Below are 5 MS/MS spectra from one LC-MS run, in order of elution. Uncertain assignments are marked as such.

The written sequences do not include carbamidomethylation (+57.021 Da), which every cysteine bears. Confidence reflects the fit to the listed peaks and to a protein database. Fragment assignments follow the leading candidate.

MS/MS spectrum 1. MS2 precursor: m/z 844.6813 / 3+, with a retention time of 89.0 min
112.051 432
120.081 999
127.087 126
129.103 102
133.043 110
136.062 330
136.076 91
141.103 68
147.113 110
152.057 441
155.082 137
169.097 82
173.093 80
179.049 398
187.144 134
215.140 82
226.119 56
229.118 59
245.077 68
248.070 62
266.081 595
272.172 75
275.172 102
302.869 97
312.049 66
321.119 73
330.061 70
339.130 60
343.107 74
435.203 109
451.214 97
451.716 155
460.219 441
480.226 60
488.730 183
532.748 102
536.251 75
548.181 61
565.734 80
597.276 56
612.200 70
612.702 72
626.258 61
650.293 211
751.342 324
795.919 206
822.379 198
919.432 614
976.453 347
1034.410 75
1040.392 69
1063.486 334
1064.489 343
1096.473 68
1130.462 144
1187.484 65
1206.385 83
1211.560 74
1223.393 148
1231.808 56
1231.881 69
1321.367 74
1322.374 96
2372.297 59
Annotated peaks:
179.049 y1+ +C
266.081 y2+ +S
1130.462 y10+
565.734 y10++
1187.484 y11+ +G
215.140 b2+ +TL
248.070 y2-H2O+
1040.392 b10-H2O+
187.144 a2+
133.043 immonium C(cam)
Top candidate: TLS(ph)QSSESGTLSSGPPGHTM(ox)EVSC [less likely, 20%]; or TLSQS(ph)SESGTLSSGPPGHTM(ox)EVSC [less likely, 15%]; or TLSQSS(ph)ESGTLSSGPPGHTM(ox)EVSC [less likely, 10%]; or TLSQSSES(ph)GTLSSGPPGHTM(ox)EVSC [less likely, 5%]
The doubt is over which residue is modified.

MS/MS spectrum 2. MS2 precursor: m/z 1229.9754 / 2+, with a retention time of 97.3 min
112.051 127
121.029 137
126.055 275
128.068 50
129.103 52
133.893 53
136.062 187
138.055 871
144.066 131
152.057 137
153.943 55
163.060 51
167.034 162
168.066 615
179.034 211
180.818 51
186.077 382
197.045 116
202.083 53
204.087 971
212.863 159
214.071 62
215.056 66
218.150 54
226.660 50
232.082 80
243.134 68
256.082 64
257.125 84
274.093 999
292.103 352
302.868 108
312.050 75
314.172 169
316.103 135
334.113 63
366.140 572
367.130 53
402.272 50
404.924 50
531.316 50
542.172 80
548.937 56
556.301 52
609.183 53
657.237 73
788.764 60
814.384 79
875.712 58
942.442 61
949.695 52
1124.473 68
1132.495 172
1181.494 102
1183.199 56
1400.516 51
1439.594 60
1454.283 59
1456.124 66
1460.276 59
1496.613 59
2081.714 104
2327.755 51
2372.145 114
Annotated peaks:
314.172 b3+ +IAE
556.301 b5+ +LE
814.384 b7+ +EE
942.442 b8+ +Q
129.103 y1-H2O+
1124.473 y10-H3PO4+
Top candidate: IAELEEEQS(ph)QGSTTNS(ph)DWM(ox)K [more likely than not, 65%]; or IAELEEEQS(ph)QGSTT(ph)NSDWM(ox)K [less likely, 10%]; or IAELEEEQS(ph)QGS(ph)TTNSDWM(ox)K [less likely, 5%]
The doubt is over which residue is modified.

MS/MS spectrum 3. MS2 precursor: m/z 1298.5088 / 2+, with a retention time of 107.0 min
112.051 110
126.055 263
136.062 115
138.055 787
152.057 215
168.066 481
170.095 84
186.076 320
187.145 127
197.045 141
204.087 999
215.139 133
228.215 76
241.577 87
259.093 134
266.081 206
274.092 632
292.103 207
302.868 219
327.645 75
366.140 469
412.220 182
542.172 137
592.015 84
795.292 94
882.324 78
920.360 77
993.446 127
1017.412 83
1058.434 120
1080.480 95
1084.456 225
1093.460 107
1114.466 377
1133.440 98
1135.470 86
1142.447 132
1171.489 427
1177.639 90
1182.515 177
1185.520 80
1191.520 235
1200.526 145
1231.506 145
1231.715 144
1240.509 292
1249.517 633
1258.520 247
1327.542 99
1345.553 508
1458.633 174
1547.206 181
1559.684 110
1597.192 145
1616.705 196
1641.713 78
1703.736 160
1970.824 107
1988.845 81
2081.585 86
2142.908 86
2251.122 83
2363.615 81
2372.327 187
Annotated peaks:
266.081 y2+ +SC
920.360 y8+
1017.412 y9+ +P
1114.466 y10+ +P
1171.489 y11+ +G
1258.520 y12+ +S
1345.553 y13+ +S
1458.633 y14+ +L
1559.684 y15+ +T
1616.705 y16+ +G
1703.736 y17+ +S
215.139 b2+ +TL
1988.845 y20-H3PO4+
1142.447 y22-H3PO4++
412.220 b4-H3PO4+
795.292 b7-H3PO4+
882.324 b8-H3PO4+
1240.509 b12-H3PO4+
1327.542 b13-H3PO4+
187.145 a2+
1249.517 parent-H3PO4++
Top candidate: TLS(ph)QS(ph)SESGTLSSGPPGHTMEVSC [about even, 50%]; or TLS(ph)QSS(ph)ESGTLSSGPPGHTMEVSC [less likely, 30%]; or TLSQS(ph)S(ph)ESGTLSSGPPGHTMEVSC [less likely, 10%]
The doubt is over which residue is modified.
Protein match: Protein NDRG2 (NDRG2, Q9UN36) | Taxon: Homo sapiens

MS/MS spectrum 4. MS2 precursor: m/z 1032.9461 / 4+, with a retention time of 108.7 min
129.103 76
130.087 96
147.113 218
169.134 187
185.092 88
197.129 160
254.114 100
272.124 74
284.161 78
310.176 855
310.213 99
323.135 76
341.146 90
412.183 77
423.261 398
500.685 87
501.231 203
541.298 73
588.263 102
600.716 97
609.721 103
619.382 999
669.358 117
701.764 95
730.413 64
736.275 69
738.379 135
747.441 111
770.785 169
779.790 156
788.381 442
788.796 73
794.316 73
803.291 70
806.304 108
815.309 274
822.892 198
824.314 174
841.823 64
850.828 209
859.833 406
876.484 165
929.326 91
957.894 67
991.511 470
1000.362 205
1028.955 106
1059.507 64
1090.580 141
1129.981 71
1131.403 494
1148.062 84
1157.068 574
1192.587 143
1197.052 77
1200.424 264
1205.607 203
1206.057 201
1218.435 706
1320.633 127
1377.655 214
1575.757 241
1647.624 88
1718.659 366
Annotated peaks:
147.113 y1+ +K
310.176 y2+ +Y
423.261 y3+ +I
619.382 y5+ +PV
747.441 y6+ +Q
876.484 y7+ +E
991.511 y8+ +D
1090.580 y9+ +V
1205.607 y10+ +D
1320.633 y11+ +D
1377.655 y12+ +G
1575.757 y14+ +PT
788.381 y14++
1206.057 y22++
929.326 b8+
1000.362 b9+ +A
500.685 b9++
1131.403 b10+ +M
1218.435 b11+ +S
609.721 b11++
701.764 b13++ +PS
788.796 b15++ +SS
1647.624 b16+ +A
824.314 b16++
1718.659 b17+ +A
859.833 b17++
957.894 b19++ +PV
1129.981 b23++
129.103 y1-H2O+
130.087 y1-NH3+
730.413 y6-NH3+
822.892 y15-H3PO4++
1157.068 y22-H3PO4++
1197.052 y22-H2O++
1192.587 y23-H3PO4++
1200.424 b11-H2O+
600.716 b11-H2O++
736.275 b14-H2O++
779.790 b15-H2O++
815.309 b16-H2O++
850.828 b17-H2O++
169.134 internal PV-CO
185.092 internal SP
197.129 internal PV
254.114 internal SPS-H2O
272.124 internal SPS
284.161 internal PVS
310.213 internal PVI
501.231 internal PSSSAA
541.298 internal PVSSGL
Top candidate: ICDGHGCEAMSPSSSAAPVSSGLQS(ph)PTGDDVDEQPVIYK [highly likely, 95%]
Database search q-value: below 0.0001 | Protein match: Ankyrin-2 (ANK2, Q01484) | Taxon: Homo sapiens

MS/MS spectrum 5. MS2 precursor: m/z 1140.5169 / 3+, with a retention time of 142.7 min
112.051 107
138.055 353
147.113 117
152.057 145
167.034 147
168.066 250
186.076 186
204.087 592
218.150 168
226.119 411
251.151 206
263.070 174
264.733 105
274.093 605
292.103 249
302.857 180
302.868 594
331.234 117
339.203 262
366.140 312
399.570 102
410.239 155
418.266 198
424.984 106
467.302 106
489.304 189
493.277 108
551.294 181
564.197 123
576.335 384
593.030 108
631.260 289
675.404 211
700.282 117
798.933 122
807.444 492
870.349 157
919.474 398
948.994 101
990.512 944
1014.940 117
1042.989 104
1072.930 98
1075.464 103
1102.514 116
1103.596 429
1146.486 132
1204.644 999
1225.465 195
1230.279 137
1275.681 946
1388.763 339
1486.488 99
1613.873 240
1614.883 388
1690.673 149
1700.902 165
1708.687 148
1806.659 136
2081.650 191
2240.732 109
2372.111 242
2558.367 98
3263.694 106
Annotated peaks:
147.113 y1+ +K
218.150 y2+ +A
331.234 y3+ +L
418.266 y4+ +S
489.304 y5+ +A
576.335 y6+ +S
675.404 y7+ +V
919.474 y9+ +DE
990.512 y10+ +A
1103.596 y11+ +L
1204.644 y12+ +T
1275.681 y13+ +A
1388.763 y14+ +L
1613.873 y16+ +PQ
807.444 y16++
1700.902 y17+ +S
251.151 b2+ +HL
631.260 b5+ +S(ph)NV
1806.659 b16+
1072.930 b19++ +PQL
798.933 y16-NH3++
948.994 y19-H2O++
700.282 b6-H3PO4+
1225.465 b11-H2O+
1708.687 b16-H3PO4+
226.119 internal PQ
263.070 internal DM(ox)
339.203 internal PQL
410.239 internal PQLA
1614.883 y16+ isotope
Top candidate: HLS(ph)NVS(ph)STGSIDM(ox)VDSPQLATLADEVSASLAK [less likely, 25%]; or HLSNVS(ph)S(ph)TGSIDM(ox)VDSPQLATLADEVSASLAK [less likely, 20%]; or HLS(ph)NVSS(ph)TGSIDM(ox)VDSPQLATLADEVSASLAK [less likely, 15%]; or HLSNVS(ph)ST(ph)GSIDM(ox)VDSPQLATLADEVSASLAK [less likely, 10%]
The doubt is over which residue is modified.

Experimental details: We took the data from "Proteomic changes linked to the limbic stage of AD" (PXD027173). This sample is of Homo sapiens origin. The protease used was trypsin. Fragmentation: HCD; instrument: Q Exactive HF.